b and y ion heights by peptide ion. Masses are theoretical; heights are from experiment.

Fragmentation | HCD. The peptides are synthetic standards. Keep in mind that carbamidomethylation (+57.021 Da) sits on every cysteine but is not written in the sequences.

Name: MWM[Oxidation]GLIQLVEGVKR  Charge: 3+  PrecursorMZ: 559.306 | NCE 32
<pre>
175.119 / 21 y1
230.156 / 4 y4^2
294.677 / 5 y5^2
303.214 / 8 y2
318.127 / 21 b2
344.211 / 10 y6^2
400.753 / 7 y7^2
402.282 / 3 y3
459.304 / 50 y4
464.782 / 11 y8^2
465.162 / 10 b3
521.324 / 17 y9^2
522.184 / 7 b4
577.866 / 7 y10^2
588.346 / 100 y5
606.377 / 51 y11^2
635.268 / 26 b5
679.895 / 67 y12^2
687.415 / 79 y6
748.352 / 15 b6
772.935 / 16 y13^2
800.499 / 68 y7
876.411 / 15 b7
928.557 / 55 y8
989.495 / 6 b8
1041.641 / 27 y9
1154.726 / 2 y10
1211.747 / 9 y11
</pre>

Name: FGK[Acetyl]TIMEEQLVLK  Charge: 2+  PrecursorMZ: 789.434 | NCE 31
<pre>
147.113 / 13 y1
205.097 / 6 b2
260.197 / 28 y2
359.265 / 15 y3
375.203 / 100 b3
472.349 / 13 y4
476.250 / 24 b4
589.334 / 5 b5
600.408 / 12 y5
687.389 / 4 y11^2
720.375 / 2 b6
729.451 / 18 y6
849.417 / 2 b7
858.493 / 33 y7
989.534 / 92 y8
1102.618 / 57 y9
1106.519 / 6 b9
1203.665 / 69 y10
1219.603 / 2 b10
1373.771 / 2 y11
1430.792 / 4 y12
</pre>

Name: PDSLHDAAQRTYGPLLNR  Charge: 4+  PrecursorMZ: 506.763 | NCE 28
<pre>
175.119 / 5 y1
213.087 / 6 b2
275.635 / 26 b5^2
289.162 / 8 y2
300.119 / 6 b3
306.695 / 10 y5^2
333.148 / 42 b6^2
335.206 / 3 y6^2
364.512 / 2 b10^3
368.667 / 13 b7^2
398.195 / 2 b11^3
402.246 / 24 y3
404.185 / 3 b8^2
413.203 / 6 b4
471.557 / 13 b13^3
515.330 / 13 y4
537.950 / 29 y14^3
545.312 / 3 y9^2
550.262 / 3 b5
575.645 / 6 y15^3
596.789 / 2 b11^2
604.655 / 24 y16^3
609.341 / 19 y10^2
612.383 / 6 y5
642.998 / 100 y17^3
644.860 / 39 y11^2
669.404 / 8 y6
678.321 / 2 b12^2
680.378 / 48 y12^2
706.831 / 42 b13^2
737.892 / 77 y13^2
755.358 / 2 b14^2
806.421 / 13 y14^2
811.900 / 5 b15^2
862.963 / 2 y15^2
</pre>

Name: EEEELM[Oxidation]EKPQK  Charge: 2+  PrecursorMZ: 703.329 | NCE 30
<pre>
147.113 / 23 y1
259.092 / 62 b2
275.171 / 7 y2
372.224 / 100 y3
388.135 / 15 b3
445.244 / 9 y7^2
500.319 / 35 y4
509.766 / 11 y8^2
517.178 / 14 b4
566.247 / 4 b9^2
574.287 / 31 y9^2
629.362 / 28 y5
630.262 / 15 b5
638.808 / 13 y10^2
776.397 / 57 y6
889.481 / 42 y7
906.340 / 6 b7
1018.524 / 27 y8
1147.566 / 26 y9
1259.546 / 4 b10
</pre>

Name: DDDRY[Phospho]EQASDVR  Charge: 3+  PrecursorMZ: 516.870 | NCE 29
<pre>
175.119 / 11 y1
231.061 / 16 b2
238.627 / 5 y4^2
274.187 / 100 y2
373.113 / 3 b5^2
389.214 / 13 y3
437.634 / 17 b6^2
476.246 / 66 y4
501.664 / 15 b7^2
502.189 / 7 b4
537.182 / 7 b8^2
547.283 / 61 y5
602.261 / 3 y9^2
659.775 / 20 y10^2
675.342 / 15 y6
745.219 / 13 b5
874.261 / 24 b6
1002.320 / 11 b7
</pre>

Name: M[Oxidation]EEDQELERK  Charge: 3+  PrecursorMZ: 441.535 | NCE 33
<pre>
147.113 / 19 y1
152.111 / 14 y2^2
216.632 / 4 y3^2
273.174 / 35 y4^2
277.085 / 16 b2
303.214 / 39 y2
337.695 / 6 y5^2
401.725 / 18 y6^2
406.128 / 10 b3
432.257 / 97 y3
459.238 / 34 y7^2
521.155 / 15 b4
523.759 / 23 y8^2
545.341 / 100 y4
588.281 / 14 y9^2
649.213 / 6 b5
674.383 / 44 y5
802.442 / 8 y6
917.469 / 6 y7
</pre>

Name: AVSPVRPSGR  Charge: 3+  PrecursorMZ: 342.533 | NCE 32
<pre>
171.113 / 16 b2
175.119 / 25 y1
208.616 / 2 y4^2
286.667 / 3 y5^2
319.172 / 3 y3
336.201 / 20 y6^2
384.727 / 35 y7^2
416.225 / 44 y4
428.243 / 100 y8^2
477.778 / 7 y9^2
</pre>

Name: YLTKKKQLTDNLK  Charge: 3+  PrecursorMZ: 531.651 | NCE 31
<pre>
147.113 / 15 y1
260.197 / 3 y2
277.155 / 18 b2
374.240 / 10 y3
378.202 / 2 b3
381.747 / 3 b6^2
445.777 / 4 b7^2
480.280 / 3 y8^2
489.267 / 4 y4
502.319 / 4 b8^2
544.327 / 10 y9^2
552.842 / 1 b9^2
590.314 / 12 y5
608.375 / 12 y10^2
610.356 / 5 b10^2
634.392 / 3 b5
658.898 / 100 y11^2
667.377 / 9 b11^2
703.398 / 10 y6
715.440 / 25 y12^2
723.919 / 10 b12^2
762.487 / 1 b6
831.457 / 4 y7
959.552 / 4 y8
1087.647 / 3 y9
</pre>

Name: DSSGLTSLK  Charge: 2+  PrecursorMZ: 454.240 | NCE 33
<pre>
147.113 / 34 y1
203.066 / 16 b2
260.197 / 20 y2
281.184 / 2 y5^2
347.120 / 3 b4
347.229 / 36 y3
353.211 / 3 y7^2
448.277 / 67 y4
561.361 / 24 y5
618.382 / 100 y6
705.414 / 75 y7
792.446 / 5 y8
</pre>

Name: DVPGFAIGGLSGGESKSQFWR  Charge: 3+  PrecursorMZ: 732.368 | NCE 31
<pre>
175.119 / 7 y1
215.103 / 10 b2
361.198 / 4 y2
469.746 / 5 y7^2
508.267 / 5 y3
562.778 / 2 y9^2
591.289 / 7 y10^2
634.805 / 19 y11^2
636.325 / 5 y4
691.347 / 6 y12^2
719.857 / 17 y13^2
723.357 / 23 y5
748.368 / 100 y14^2
804.910 / 51 y15^2
840.429 / 46 y16^2
851.452 / 4 y6
913.963 / 22 y17^2
938.484 / 10 y7
942.474 / 33 y18^2
991.000 / 38 y19^2
1067.527 / 4 y8
1124.548 / 4 y9
1181.570 / 11 y10
1268.602 / 13 y11
1438.707 / 1 y13
1495.729 / 6 y14
</pre>